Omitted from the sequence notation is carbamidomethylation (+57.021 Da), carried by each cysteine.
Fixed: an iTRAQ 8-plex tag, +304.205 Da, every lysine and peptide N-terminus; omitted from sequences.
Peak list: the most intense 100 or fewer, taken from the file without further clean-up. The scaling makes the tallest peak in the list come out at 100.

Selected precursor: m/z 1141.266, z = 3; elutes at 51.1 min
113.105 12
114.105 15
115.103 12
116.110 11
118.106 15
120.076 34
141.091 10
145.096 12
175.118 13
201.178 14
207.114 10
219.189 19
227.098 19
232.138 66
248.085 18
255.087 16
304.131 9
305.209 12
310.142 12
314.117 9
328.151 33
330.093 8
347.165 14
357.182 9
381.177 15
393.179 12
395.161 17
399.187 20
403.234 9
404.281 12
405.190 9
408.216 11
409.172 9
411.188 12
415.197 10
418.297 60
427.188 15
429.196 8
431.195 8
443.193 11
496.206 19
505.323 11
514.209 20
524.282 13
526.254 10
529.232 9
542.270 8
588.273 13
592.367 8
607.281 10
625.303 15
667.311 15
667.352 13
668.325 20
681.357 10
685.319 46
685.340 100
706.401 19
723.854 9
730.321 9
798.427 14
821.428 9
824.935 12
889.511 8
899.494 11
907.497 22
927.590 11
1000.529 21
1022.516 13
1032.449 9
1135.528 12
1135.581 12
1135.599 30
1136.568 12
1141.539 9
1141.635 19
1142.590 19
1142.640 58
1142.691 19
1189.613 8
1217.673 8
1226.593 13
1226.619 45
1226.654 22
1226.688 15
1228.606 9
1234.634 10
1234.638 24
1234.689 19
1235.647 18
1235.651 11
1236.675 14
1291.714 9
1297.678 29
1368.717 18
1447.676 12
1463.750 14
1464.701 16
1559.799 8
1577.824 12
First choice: ISSNNSNNVGDGLAFFIAAPETTIPPGSNGR [high, 90%]
Matched intensity: 19% | Bond coverage: 9 of 30 | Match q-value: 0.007 | Order not fixed by the main ion series: N5-S6, G10-N29
Interpreted peaks: [(175.118, "y1"), (232.138, "y2"), (418.297, "b1"), (505.323, "b2"), (592.367, "b3"), (706.401, "b4"), (907.497, "b6"), (1135.581, "b8"), (1234.634, "b9"), (415.197, "y4-H2O"), (667.311, "y7-NH3"), (1463.750, "y15-NH3"), (113.105, "reporter ion"), (114.105, "reporter ion"), (115.103, "reporter ion"), (116.110, "reporter ion"), (118.106, "reporter ion")]

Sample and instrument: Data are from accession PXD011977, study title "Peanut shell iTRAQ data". Derived from Arachis hypogaea. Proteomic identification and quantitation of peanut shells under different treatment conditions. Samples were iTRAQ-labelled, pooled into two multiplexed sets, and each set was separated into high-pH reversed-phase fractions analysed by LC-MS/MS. Conditions of this sample: run type: fraction series; material: shell; extract: high-pH reversed-phase peptide fraction; itraq channels: mixed treatment conditions. Proteins were subjected to digestion with trypsin. Spectrometer: TripleTOF 5600.